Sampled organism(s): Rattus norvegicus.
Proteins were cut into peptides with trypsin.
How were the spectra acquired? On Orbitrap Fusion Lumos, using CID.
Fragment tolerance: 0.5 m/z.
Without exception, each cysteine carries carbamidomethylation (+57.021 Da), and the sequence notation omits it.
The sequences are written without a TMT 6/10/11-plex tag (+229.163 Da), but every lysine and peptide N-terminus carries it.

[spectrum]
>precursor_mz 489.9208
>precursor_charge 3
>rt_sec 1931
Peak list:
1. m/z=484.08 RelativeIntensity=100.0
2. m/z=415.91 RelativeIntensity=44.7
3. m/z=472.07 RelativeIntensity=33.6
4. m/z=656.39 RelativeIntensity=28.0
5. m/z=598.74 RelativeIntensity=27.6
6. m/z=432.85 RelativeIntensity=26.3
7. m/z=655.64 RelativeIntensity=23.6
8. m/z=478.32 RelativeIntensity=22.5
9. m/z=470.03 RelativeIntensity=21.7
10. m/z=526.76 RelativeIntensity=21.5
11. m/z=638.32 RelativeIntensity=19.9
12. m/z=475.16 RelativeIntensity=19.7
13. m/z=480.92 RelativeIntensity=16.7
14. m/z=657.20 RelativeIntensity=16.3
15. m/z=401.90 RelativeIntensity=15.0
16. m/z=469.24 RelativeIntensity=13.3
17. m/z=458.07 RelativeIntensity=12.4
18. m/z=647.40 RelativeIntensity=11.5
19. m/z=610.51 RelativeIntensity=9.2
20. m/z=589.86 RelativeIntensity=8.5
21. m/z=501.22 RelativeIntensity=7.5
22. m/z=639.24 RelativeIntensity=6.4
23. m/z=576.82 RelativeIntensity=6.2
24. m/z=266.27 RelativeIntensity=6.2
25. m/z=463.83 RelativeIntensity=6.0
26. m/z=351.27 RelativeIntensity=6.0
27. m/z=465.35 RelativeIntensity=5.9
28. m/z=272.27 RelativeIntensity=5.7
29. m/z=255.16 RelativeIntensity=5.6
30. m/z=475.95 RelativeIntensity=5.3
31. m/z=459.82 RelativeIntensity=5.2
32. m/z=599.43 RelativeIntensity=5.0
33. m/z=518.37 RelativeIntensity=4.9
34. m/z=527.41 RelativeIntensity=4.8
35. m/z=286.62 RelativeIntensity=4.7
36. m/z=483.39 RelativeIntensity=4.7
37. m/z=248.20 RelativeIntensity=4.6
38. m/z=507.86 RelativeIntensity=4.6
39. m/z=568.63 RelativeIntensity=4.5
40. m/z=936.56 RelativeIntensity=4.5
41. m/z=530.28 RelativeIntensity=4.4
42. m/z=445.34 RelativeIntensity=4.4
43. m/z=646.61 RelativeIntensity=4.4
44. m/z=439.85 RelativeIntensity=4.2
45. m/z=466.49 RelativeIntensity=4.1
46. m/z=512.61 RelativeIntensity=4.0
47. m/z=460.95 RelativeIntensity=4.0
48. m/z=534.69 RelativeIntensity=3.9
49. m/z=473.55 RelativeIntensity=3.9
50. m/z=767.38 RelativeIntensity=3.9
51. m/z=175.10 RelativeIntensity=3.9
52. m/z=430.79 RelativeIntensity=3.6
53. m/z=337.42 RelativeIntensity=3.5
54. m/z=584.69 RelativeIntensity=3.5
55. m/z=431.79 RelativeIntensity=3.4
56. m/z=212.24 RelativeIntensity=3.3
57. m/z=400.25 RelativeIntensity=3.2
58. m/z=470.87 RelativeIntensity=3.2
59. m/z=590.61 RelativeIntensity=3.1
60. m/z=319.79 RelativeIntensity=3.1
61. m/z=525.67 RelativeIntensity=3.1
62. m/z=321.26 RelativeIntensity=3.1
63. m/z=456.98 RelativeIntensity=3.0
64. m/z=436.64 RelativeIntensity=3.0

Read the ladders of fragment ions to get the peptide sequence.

For the precursor at m/z 489.9208 in charge state 3+, the neutral mass is 1466.741 Da.

The y ladder begins at 19.018 (water plus a proton) and is read from the C-terminus:
y1 175.10: +156.08 = R
y2 272.27: +97.17 = P
y3 400.25: +127.98 = Q
y4 501.22: +100.97 = T
y5 638.32: +137.10 = H
y6 767.38: +129.06 = E
How far from the last y ion to MH+? 700.37 = a gap that may be K(+229.16) + N, after taking off the terminal +229.16 (this step gives no order)

Combined: <700.37>EHTQPR. These steps give only the mass of each gap.

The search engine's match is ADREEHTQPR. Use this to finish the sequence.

Gap 700.37 -> (tmt)-ADRE (700.371)
Peptide mass: 1466.743 Da (calculated).

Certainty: 99%
Interpreted peaks: 175.10: y1 | 272.27: y2 | 319.79: y5(2+) | 400.25: y3 | 415.91: b5(2+) | 475.16: b6-18(2+) | 501.22: y4 | 526.76: y8(2+) | 534.69: b7(2+) | 589.86: b8-18(2+) | 598.74: b8(2+) | 638.32: y5 | 639.24: y5 isotope | 647.40: b9(2+) | 767.38: y6